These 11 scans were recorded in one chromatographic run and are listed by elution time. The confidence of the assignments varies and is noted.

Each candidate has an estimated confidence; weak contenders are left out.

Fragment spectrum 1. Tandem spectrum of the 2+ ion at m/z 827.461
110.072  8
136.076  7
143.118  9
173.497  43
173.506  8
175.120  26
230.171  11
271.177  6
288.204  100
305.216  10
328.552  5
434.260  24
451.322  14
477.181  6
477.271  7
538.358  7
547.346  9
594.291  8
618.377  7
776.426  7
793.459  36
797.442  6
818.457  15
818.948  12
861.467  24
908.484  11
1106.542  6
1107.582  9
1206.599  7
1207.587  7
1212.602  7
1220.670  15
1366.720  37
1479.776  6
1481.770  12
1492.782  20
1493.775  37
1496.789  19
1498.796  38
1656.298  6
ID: [TMTpro]-ELQ[Deamidated]ELYERLR, probability 25%; or [TMTpro]-ELQELYER[Deamidated]LR, probability 5%; or none of these, probability 70%
The fragments leave the site open.
Labelled peaks, taking the likeliest candidate: 175.120 (y1), 288.204 (y2), 1107.582 (y8), 1220.670 (y9), 434.260 (b1), 547.346 (b2), 1366.720 (b8), 271.177 (y2-NH3), 818.457 (prec-H2O++), 818.948 (prec-NH3++), 136.076 (imm Y), 305.216 (tag ion)

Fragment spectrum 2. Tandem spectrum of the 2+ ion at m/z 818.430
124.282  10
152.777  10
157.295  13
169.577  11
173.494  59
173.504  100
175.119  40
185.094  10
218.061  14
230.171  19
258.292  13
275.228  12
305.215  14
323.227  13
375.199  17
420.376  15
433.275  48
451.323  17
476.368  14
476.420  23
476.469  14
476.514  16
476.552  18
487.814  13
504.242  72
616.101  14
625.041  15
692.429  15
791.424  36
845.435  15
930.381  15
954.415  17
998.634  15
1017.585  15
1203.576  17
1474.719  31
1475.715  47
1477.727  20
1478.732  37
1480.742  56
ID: [TMTpro]-GATQQ[Deamidated]ILDEAER, probability 70%; or [TMTpro]-GATQ[Deamidated]QILDEAER, probability 30%
The fragments leave the site open.
Labelled peaks, taking the likeliest candidate: 175.119 (y1), 375.199 (y3), 504.242 (y4), 845.435 (y7), 1203.576 (y10), 433.275 (b2), 791.424 (b5), 1017.585 (b7), 305.215 (tag ion)

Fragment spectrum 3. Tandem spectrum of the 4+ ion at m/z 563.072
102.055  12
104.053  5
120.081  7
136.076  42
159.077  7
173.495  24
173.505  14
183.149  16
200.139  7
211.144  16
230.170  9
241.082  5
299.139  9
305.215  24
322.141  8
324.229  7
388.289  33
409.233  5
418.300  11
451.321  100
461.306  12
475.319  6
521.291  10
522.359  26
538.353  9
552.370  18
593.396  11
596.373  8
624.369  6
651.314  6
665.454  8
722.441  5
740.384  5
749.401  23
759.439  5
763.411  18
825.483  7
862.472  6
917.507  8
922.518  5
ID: SAYYK[TMTpro]PLLSAEEAAK[TMTpro], probability 99%
Labelled peaks: 451.321 (y1), 522.359 (y2), 593.396 (y3), 722.441 (y4), 922.518 (y6), 159.077 (b2), 322.141 (b3), 917.507 (b5), 324.229 (internal PLL), 759.439 (internal YYK[TMTpro]), 102.055 (imm E), 136.076 (imm Y), 305.215 (tag ion)

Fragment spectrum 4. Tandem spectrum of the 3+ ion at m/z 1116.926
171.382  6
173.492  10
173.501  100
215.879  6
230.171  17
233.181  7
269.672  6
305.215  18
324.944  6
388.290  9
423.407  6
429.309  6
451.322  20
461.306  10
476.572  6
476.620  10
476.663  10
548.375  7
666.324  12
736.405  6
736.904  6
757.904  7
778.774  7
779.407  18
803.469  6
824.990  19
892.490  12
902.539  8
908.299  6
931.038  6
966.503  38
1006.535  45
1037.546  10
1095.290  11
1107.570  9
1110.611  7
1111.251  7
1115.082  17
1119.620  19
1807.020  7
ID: [TMTpro]-GGSC[Carbamidomethyl]LLNIPK[TMTpro]PDEAYSAPSC[Carbamidomethyl]GNK[TMTpro] picked at isotope +1, probability 90%
Labelled peaks: 451.322 (y1), 966.503 (y6), 1037.546 (y7), 1115.082 (y15++), 666.324 (b4), 779.407 (b5), 892.490 (b6), 1006.535 (b7), 1119.620 (b8), 824.990 (b10++), 931.038 (b12++), 305.215 (tag ion)

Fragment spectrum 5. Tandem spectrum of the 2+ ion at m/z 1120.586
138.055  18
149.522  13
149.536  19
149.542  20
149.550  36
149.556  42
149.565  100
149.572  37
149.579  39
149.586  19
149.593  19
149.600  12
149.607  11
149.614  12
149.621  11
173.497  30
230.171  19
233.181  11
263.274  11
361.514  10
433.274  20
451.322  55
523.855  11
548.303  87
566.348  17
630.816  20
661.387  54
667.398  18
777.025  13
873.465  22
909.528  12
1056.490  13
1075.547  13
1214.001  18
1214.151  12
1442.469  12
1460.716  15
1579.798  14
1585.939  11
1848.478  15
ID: [TMTpro]-QDLPN[Deamidated]AMNAAEITDK[TMTpro], probability 95%
Labelled peaks: 451.322 (y1), 566.348 (y2), 667.398 (y3), 909.528 (y5), 1579.798 (y12), 433.274 (b1), 548.303 (b2), 661.387 (b3), 873.465 (b5), 1075.547 (b7), 1460.716 (b11)

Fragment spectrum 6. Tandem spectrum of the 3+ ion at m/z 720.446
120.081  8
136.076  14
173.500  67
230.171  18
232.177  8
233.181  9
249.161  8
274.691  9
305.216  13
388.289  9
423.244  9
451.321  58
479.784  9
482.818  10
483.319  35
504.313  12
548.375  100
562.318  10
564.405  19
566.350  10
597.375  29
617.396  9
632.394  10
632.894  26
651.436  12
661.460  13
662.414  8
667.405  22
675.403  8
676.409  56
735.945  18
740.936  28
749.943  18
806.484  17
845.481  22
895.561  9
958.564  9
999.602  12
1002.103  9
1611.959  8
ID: LNSPSSRGGIK[TMTpro]PIPK[TMTpro], probability 25%; or none of these, probability 75%
Labelled peaks: 451.321 (y1), 548.375 (y2), 274.691 (y2++), 661.460 (y3), 749.943 (b12++), 1611.959 (b13), 806.484 (b13++), 740.936 (b12-H2O++), 305.216 (tag ion)

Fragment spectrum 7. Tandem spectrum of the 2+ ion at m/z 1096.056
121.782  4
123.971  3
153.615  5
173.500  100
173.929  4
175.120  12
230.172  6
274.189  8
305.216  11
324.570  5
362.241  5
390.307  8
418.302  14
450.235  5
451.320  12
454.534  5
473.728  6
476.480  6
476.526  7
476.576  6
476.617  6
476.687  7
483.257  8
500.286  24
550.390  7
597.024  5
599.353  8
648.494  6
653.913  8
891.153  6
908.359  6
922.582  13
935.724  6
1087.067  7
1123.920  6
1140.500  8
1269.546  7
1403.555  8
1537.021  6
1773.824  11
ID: [TMTpro]-LSC[Carbamidomethyl]C[Carbamidomethyl]EGEEPLIVPEVR, probability 90%
Labelled peaks: 175.120 (y1), 274.189 (y2), 500.286 (y4), 599.353 (y5), 922.582 (y8), 1773.824 (y15), 418.302 (b1), 1140.500 (b7), 1269.546 (b8), 483.257 (y4-NH3), 390.307 (a1), 1087.067 (prec-H2O++), 305.216 (tag ion)

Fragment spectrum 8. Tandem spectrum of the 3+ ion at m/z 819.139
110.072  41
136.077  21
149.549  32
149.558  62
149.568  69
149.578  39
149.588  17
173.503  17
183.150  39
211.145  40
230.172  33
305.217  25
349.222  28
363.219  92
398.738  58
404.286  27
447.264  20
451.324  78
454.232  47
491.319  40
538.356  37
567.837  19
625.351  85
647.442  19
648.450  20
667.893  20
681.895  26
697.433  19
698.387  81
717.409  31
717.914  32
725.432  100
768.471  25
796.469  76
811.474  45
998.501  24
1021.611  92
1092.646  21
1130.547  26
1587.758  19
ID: [TMTpro]-VSPHAPLQDLAPIIC[Carbamidomethyl]SK[TMTpro] picked at isotope +1, probability 99%
Labelled peaks: 451.324 (y1), 538.356 (y2), 698.387 (y3), 811.474 (y4), 1021.611 (y6), 1092.646 (y7), 404.286 (b1), 491.319 (b2), 725.432 (b4), 363.219 (b4++), 796.469 (b5), 398.738 (b5++), 447.264 (b6++), 567.837 (b8++), 625.351 (b9++), 681.895 (b10++), 717.409 (b11++), 697.433 (a4), 768.471 (a5), 183.150 (internal PL-CO), 211.145 (internal PL), 454.232 (internal PLQD), 110.072 (imm H), 305.217 (tag ion), 717.914 (b11++ isotope)

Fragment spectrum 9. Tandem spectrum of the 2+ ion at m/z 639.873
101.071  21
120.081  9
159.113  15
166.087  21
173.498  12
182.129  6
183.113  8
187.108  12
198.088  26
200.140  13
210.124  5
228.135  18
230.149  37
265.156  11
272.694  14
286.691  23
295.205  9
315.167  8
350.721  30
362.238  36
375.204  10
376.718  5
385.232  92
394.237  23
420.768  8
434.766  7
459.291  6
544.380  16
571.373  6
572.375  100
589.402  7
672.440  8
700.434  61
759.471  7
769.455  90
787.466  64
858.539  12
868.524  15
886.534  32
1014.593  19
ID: [TMTpro]-GPLQSVQVF, probability 99%
Labelled peaks: 166.087 (y1), 265.156 (y2), 362.238 (b1), 459.291 (b2), 572.375 (b3), 700.434 (b4), 787.466 (b5), 886.534 (b6), 1014.593 (b7), 375.204 (y3-H2O), 769.455 (b5-H2O), 868.524 (b6-H2O), 544.380 (a3), 672.440 (a4), 759.471 (a5), 858.539 (a6), 159.113 (internal SV-CO), 187.108 (internal SV), 200.140 (internal VQ-CO), 228.135 (internal VQ), 315.167 (internal QSV), 101.071 (imm Q), 120.081 (imm F)

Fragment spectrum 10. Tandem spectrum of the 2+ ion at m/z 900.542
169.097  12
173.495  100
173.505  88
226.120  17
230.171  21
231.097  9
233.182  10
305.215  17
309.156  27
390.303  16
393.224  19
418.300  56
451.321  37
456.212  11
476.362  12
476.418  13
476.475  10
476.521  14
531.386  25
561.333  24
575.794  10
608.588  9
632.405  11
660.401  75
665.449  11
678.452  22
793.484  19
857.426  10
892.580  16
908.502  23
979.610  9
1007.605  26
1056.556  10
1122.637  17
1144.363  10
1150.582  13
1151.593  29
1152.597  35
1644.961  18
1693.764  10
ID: [TMTpro]-LLFN[Deamidated]DVQTLK[TMTpro], probability 99%
Labelled peaks: 451.321 (y1), 665.449 (y3), 892.580 (y5), 1007.605 (y6), 1122.637 (y7), 418.300 (b1), 531.386 (b2), 678.452 (b3), 793.484 (b4), 908.502 (b5), 390.303 (a1), 305.215 (tag ion)

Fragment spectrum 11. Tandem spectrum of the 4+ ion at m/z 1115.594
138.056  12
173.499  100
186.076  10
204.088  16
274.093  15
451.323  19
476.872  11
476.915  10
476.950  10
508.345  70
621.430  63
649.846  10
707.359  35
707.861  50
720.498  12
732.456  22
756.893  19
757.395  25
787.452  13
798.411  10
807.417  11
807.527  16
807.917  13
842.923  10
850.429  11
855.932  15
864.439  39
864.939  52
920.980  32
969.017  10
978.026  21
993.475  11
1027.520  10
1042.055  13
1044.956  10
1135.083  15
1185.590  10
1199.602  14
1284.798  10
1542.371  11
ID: [TMTpro]-MIHTPDADLDVTNILQ[Deamidated]ADEPTTLATNTLDLNSVLGK[TMTpro], probability 55%; or [TMTpro]-MIHTPDADLDVTN[Deamidated]ILQADEPTTLATNTLDLNSVLGK[TMTpro], probability 15%; or none of these, probability 30%
The fragments leave the site open.
Labelled peaks, taking the likeliest candidate: 451.323 (y1), 508.345 (y2), 621.430 (y3), 720.498 (y4), 807.527 (y5), 787.452 (b4), 1185.590 (b8), 649.846 (b9++), 707.359 (b10++), 756.893 (b11++), 807.417 (b12++), 864.439 (b13++), 920.980 (b14++), 1042.055 (b16++), 1135.083 (b18++), 1199.602 (b19++), 798.411 (b12-H2O++), 855.932 (b13-NH3++), 969.017 (b15-NH3++), 707.861 (b10++ isotope), 757.395 (b11++ isotope), 807.917 (b12++ isotope), 864.939 (b13++ isotope)

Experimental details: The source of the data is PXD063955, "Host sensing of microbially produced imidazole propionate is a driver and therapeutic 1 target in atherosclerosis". The sample originates from Mus musculus. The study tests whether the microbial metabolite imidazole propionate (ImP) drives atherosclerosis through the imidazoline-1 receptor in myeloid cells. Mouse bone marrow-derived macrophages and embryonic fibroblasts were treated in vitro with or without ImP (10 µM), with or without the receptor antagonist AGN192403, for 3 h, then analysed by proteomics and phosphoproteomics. Protease used: trypsin. Acquisition details: instrument Orbitrap Fusion, fragmentation HCD.